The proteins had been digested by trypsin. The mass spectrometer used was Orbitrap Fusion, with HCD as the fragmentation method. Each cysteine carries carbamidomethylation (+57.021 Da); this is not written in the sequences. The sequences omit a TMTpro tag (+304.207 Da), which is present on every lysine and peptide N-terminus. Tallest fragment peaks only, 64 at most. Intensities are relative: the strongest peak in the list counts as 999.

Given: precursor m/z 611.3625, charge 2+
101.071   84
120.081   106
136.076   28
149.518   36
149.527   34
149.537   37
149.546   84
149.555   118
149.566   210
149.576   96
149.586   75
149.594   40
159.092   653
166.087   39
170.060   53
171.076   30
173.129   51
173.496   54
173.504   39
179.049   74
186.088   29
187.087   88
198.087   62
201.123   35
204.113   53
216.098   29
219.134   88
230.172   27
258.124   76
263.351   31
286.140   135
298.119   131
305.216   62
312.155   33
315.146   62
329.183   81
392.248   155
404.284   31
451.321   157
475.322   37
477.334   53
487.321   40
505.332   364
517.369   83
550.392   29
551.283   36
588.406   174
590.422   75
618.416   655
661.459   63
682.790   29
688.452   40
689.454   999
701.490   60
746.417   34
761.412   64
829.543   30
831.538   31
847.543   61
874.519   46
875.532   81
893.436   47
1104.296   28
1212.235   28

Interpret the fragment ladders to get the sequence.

The precursor at m/z 611.3625 with charge 2+ has a neutral mass of 1220.710 Da.

Here is the b series, read from the N-terminus and starting from a proton (1.007):
b1 392.248: +391.241 = S with the terminal +304.21
b2 505.332: +113.084 = L/I
b3 618.416: +113.084 = L/I
b4 689.454: +71.038 = A
b5 875.532: +186.078 = W
Whole peptide (MH+, less water) minus the last b ion: 328.18 = an unread stretch

Putting the steps together: SLLAW<328.18>. This is not a full sequence. L = Leu or Ile.

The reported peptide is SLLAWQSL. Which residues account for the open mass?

QSL weighs 328.175, for the gap of 328.18.
The peptide's calculated mass is 1220.709 Da.

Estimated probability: 98%
Fragment annotation: 101.07: immonium Q; 159.09: immonium W; 198.09: internal-QS-H2O; 201.12: y2-H2O; 216.10: internal-QS; 219.13: y2; 258.12: internal-AW; 305.22: tag ion; 315.15: internal-WQ; 329.18: y3-H2O; 392.25: b1; 477.33: a2; 487.32: b2-H2O; 505.33: b2; 590.42: a3; 618.42: b3; 661.46: a4; 689.45: b4; 847.54: a5; 875.53: b5